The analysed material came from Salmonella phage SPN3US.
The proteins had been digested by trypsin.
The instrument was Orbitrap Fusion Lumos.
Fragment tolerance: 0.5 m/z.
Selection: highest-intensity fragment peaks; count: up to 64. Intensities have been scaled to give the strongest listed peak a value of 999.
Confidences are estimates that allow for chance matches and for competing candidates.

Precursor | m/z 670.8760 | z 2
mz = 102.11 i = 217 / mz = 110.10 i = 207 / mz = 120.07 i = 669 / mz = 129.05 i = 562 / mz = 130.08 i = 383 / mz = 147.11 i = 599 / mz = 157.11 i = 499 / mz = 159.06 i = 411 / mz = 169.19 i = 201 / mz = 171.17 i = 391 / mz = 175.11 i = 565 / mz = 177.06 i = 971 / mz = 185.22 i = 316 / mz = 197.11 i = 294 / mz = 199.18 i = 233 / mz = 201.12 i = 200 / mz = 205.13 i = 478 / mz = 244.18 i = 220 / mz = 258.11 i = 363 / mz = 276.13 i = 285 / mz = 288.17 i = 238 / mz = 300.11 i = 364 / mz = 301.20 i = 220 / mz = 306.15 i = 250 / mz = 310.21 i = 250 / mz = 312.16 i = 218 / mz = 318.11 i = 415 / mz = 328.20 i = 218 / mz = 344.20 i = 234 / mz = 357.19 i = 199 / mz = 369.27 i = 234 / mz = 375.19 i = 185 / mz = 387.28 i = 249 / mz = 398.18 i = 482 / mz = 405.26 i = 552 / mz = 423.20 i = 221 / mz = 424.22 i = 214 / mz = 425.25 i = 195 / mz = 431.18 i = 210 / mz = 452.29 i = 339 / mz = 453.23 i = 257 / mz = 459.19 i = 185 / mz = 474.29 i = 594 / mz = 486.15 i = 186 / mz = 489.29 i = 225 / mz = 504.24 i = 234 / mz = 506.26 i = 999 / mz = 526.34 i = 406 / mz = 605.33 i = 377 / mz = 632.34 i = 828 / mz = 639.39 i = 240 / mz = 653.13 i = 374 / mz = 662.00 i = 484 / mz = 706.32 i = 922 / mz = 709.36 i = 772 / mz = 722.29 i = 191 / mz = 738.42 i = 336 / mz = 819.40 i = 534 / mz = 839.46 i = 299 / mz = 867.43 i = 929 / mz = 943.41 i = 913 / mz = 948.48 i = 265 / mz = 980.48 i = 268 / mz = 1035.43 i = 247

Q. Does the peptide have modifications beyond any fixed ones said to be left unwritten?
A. No, none.

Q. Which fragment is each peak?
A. y8 (943.41), y5 (632.34), b7 (709.36), y1 (175.11), a2 (157.11), precursor-H2O++ (662.00), b4 (398.18), immonium W (159.06), b2 (185.22), b10 (980.48), y2-NH3 (344.20), y3-NH3 (431.18)

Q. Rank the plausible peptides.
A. ALGRPVDIASWR
Estimated confidence: 0.99
Close rivals: nothing close

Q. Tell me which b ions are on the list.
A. b2, b4, b7 and b10.